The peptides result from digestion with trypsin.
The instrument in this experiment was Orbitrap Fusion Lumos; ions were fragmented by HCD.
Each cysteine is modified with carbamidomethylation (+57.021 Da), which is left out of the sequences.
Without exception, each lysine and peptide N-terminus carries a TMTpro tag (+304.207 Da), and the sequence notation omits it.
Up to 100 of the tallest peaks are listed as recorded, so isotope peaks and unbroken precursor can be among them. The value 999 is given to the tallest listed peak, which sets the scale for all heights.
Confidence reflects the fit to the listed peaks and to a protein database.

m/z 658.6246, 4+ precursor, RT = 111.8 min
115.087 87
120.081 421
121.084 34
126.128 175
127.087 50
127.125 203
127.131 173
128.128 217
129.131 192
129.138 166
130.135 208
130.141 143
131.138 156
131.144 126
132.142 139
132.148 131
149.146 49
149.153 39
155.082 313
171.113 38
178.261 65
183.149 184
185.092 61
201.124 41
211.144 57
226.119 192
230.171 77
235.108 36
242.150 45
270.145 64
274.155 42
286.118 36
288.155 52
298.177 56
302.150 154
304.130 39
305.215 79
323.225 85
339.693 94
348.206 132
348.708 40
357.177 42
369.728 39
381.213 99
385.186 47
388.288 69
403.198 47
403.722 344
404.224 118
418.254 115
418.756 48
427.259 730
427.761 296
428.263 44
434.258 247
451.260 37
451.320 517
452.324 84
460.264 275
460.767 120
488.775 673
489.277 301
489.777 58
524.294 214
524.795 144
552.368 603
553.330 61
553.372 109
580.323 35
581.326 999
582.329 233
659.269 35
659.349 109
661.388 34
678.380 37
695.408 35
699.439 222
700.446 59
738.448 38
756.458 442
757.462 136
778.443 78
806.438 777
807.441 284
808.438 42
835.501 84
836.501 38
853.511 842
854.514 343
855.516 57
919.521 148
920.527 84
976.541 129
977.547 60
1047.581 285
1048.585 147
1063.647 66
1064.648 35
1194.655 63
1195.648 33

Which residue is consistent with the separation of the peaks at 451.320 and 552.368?
The two peaks differ by 101.048; this matches threonine (T), residue mass 101.048.

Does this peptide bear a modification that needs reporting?
No.

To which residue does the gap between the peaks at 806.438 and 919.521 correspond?
The peaks are 113.083 apart, matching leucine or isoleucine (L/I) with residue mass 113.084.

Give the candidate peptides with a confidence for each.
* EFPQLGAFSSLSPIPGFTK, confident

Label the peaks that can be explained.
120.081 (imm(F)); 121.084 (imm(F) isotope); 126.128 (reporter); 127.087 (PG-CO internal); 127.125 (reporter); 127.131 (reporter); 128.128 (reporter); 129.131 (reporter); 129.138 (reporter); 130.135 (reporter); 130.141 (reporter); 131.138 (reporter); 131.144 (reporter); 132.142 (reporter); 132.148 (reporter); 155.082 (PG internal); 171.113 (LG internal); 183.149 (PI-CO internal); 185.092 (SP internal); 201.124 (SL internal); 211.144 (PI internal); 226.119 (PQ internal); 235.108 (FS internal); 242.150 (QL internal); 270.145 (SSL-H2O internal); 288.155 (SSL internal); 298.177 (LSP internal); 302.150 (PGF internal); 305.215 (cleaved tag); 369.728 (y4-H2O 2+); 403.198 (PGFT internal); 418.254 (y5-H2O 2+); 418.756 (y5-H2O 2+ isotope); 427.259 (y5 2+); 427.761 (y5 2+ isotope); 428.263 (y5 2+ 2nd isotope); 434.258 (b1); 451.320 (y1); 452.324 (y1 isotope); 489.277 (y16 4+); 552.368 (y2); 553.330 (a2); 553.372 (y2 isotope); 581.326 (b2); 582.329 (b2 isotope); 678.380 (b3); 699.439 (y3); 700.446 (y3 isotope); 738.448 (y4-H2O); 756.458 (y4); 757.462 (y4 isotope); 778.443 (a4); 806.438 (b4); 807.441 (b4 isotope); 808.438 (b4 2nd isotope); 835.501 (y5-H2O); 836.501 (y5-H2O isotope); 853.511 (y5); 854.514 (y5 isotope); 855.516 (y5 2nd isotope); 919.521 (b5); 920.527 (b5 isotope); 976.541 (b6); 977.547 (b6 isotope); 1047.581 (b7); 1048.585 (b7 isotope); 1063.647 (y7); 1064.648 (y7 isotope); 1194.655 (b8); 1195.648 (b8 isotope)